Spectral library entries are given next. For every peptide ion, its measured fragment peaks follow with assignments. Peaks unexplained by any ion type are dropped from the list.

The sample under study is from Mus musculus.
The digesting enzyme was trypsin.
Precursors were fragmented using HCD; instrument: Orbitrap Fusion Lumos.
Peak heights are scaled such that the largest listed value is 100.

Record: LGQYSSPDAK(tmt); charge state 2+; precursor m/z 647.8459
136.0757 6 Y immonium
143.1178 1 a2
171.1127 6 b2
186.0872 10 int. GQ
213.0871 2 int. PD
223.1076 5 int. YS-CO
230.1701 11 intact tag
233.0919 2 int. YS-H2O
251.1025 2 int. YS
264.1343 5 int. QY-CO
271.1765 4 a3
292.1292 2 int. QY
299.1714 24 b3
349.1508 3 int. GQY
373.7160 1 y5²⁺
376.2758 15 y1
434.2401 2 a4
447.3130 62 y2
462.2350 2 b4
545.3137 1 y3-NH3
553.7880 2 y8-H2O²⁺
562.3398 14 y3
641.3821 2 y4-H2O
659.3923 100 y4
728.4139 2 y5-H2O
746.4243 40 y5
815.4459 5 y6-H2O
833.4560 51 y6
978.5084 2 y7-H2O
996.5190 25 y7
Conf.: near certain

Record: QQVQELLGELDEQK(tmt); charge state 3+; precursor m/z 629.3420
230.1703 31 intact tag
239.1140 11 b2-H2O
240.0980 23 b2-NH3
257.1246 15 b2
300.1557 11 int. LGE
338.1827 10 b3-H2O
339.1667 19 b3-NH3
356.1932 17 b3
357.1772 15 int. VQE
376.2762 100 y1
466.2414 12 b4-H2O
467.2252 16 b4-NH3
470.2603 13 int. VQEL
487.3083 33 y2-NH3
504.3349 78 y2
595.2840 24 b5-H2O
596.2681 30 b5-NH3
613.2944 31 b5
615.3666 31 y3-H2O
633.3775 66 y3
708.3684 22 b6-H2O
709.3539 10 b6-NH3
726.3790 26 b6
730.3932 11 y4-H2O
731.3787 9 y4-NH3
748.4042 99 y4
861.4879 22 y5
1047.5519 14 y7
Conf.: near certain

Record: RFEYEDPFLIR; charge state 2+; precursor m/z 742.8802
120.0808 8 F immonium
136.0757 9 Y immonium
157.1084 5 y1-H2O
158.0925 5 y1-NH3
175.1190 32 y1
199.1806 5 int. LI-CO
217.1337 10 int. PF-CO
227.1754 3 int. LI
245.1285 20 int. PF
271.1766 8 y2-NH3
287.1506 5 b2-NH3
288.2033 4 y2
358.2130 13 int. PFL
384.2609 4 y3-NH3
405.2250 4 a3
416.1933 6 b3-NH3
433.2198 7 b3
628.3826 6 y5-NH3
645.4088 100 y5
697.3306 5 a5
708.2996 7 b5-NH3
725.3259 11 b5
823.3265 27 b6-NH3
840.3524 76 b6
1056.4799 3 a8
1084.4747 5 b8
Conf.: near certain

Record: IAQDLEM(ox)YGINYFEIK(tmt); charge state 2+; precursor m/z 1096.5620
120.0806 12 F immonium
136.0756 15 Y immonium
157.1335 5 a2
185.1281 6 b2
200.1028 10 int. AQ
201.1232 12 int. DL-CO
228.1342 6 int. IN
229.1182 11 int. DL
230.1700 64 intact tag
243.1340 9 int. LE
244.0927 25 int. QD
277.0857 11 int. EM(ox)
278.1136 7 int. NY
311.1060 6 int. M(ox)Y
313.1874 7 b3
315.1299 31 int. AQD
357.1766 6 int. QDL
358.1613 7 int. DLE
368.1274 5 int. M(ox)YG
376.2758 100 y1
390.1682 5 int. LEM(ox)
428.2142 13 b4
448.2200 5 int. YGIN
489.3601 48 y2
505.1967 7 int. DLEM(ox)
600.3915 9 y3-H2O
618.4028 41 y3
765.4707 49 y4
928.5347 40 y5
1042.5773 58 y6
1155.6616 18 y7
1212.6832 50 y8
1375.7466 25 y9
1458.7811 18 y10-CH4SO
1587.8269 15 y11-CH4SO
Conf.: near certain

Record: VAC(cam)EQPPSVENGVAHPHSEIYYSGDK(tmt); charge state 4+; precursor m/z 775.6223
133.0429 30 C(cam) immonium
136.0756 58 Y immonium
143.1178 11 a2
171.1126 8 b2
207.1239 8 int. HP-CO
230.1700 27 intact tag
232.0749 16 int. AC(cam)
235.1188 29 int. HP
258.1084 8 int. EQ
262.0855 12 int. C(cam)E-CO
282.1449 7 int. PPS
290.0807 33 int. C(cam)E
331.1436 23 b3
361.1178 10 int. AC(cam)E
376.2758 62 y1
381.2140 6 int. PPSV
418.1393 29 int. C(cam)EQ
451.1938 12 int. PHSE
460.1858 8 b4
491.3030 21 y2
510.2559 9 int. PPSVE
548.3248 67 y3
564.2780 11 int. PHSEI
588.2450 7 b5
617.3455 6 y4-H2O
635.3564 100 y4
705.8431 8 y10-NH3²⁺
727.3414 7 int. PHSEIY
762.8824 18 y11²⁺
798.4200 56 y5
961.4836 45 y6
1074.5685 10 y7
1203.6067 7 y8
1208.0946 6 y20²⁺
1290.6409 21 y9
1438.6752 9 b14
1524.7534 21 y11
Conf.: near certain

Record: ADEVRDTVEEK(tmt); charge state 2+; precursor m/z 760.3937
187.0710 20 b2
201.1231 4 int. TV
230.1699 45 intact tag
245.0766 6 int. DE
316.1139 29 b3
376.2758 31 y1
415.1820 6 b4
500.2463 4 int. DEVR
505.3184 28 y2
543.2888 4 a5
544.7930 13 y7-NH3²⁺
553.3066 9 y7²⁺
571.2826 9 b5
602.8405 82 y8²⁺
616.3499 6 y3-H2O
634.3609 39 y3
658.3563 14 y9-H2O²⁺
667.3616 100 y9²⁺
669.2831 5 b6-NH3
686.3102 22 b6
716.3613 4 y10-NH3²⁺
733.4292 25 y4
751.3878 12 p-H2O²⁺
751.8800 9 p-NH3²⁺
770.3305 5 b7-NH3
834.4766 35 y5
886.4241 4 b8
931.4932 7 y6-H2O
949.5029 43 y6
987.4742 8 a9
1015.4681 22 b9
1088.5773 25 y7-NH3
1116.5160 8 a10
1144.5101 24 b10
Conf.: near certain